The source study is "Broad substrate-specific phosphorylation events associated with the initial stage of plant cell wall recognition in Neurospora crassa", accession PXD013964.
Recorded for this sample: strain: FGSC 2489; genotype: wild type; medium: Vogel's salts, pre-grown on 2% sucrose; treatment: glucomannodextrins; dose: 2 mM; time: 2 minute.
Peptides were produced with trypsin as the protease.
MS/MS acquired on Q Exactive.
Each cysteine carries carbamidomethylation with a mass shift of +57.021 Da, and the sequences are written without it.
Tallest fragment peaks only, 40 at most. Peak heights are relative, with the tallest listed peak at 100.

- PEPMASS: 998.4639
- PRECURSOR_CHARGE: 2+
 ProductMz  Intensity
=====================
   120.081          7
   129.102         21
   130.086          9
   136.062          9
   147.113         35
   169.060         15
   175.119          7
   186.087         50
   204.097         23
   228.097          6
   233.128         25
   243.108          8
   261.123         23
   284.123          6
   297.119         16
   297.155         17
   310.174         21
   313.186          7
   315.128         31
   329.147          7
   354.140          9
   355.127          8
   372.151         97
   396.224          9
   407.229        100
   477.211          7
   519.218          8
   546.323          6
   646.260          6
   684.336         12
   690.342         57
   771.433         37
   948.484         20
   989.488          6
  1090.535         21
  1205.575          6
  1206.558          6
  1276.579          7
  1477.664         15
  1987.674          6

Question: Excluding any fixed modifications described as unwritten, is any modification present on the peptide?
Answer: Yes, the peptide carries acetylation on the N-terminus.

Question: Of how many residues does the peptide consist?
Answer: The peptide is 19 residues long.

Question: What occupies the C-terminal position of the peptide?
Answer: Lysine, symbol K.

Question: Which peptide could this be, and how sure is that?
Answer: [Acetyl]-SGQGFSNADTGNKPADPYK [fairly confident]

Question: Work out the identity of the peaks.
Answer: imm. F at 120.081 | y1-H2O at 129.102 | y1-NH3 at 130.086 | y1 at 147.113 | b2-H2O at 169.060 | GQ internal at 186.087 | PY-CO internal at 233.128 | GQG internal at 243.108 | PY internal at 261.123 | PAD internal at 284.123 | b3-H2O at 297.119 | y2 at 310.174 | b3 at 315.128 | b4-H2O at 354.140 | b4-NH3 at 355.127 | b4 at 372.151 | y3 at 407.229 | b5 at 519.218 | y6 at 690.342 | y9 at 989.488 | y10 at 1090.535 | y11 at 1205.575 | y14 at 1477.664

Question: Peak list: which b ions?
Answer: b3, b4 and b5.

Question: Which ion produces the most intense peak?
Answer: The signal at m/z 407.229 is annotated y3: the last 3 residues (PYK), charge 1+.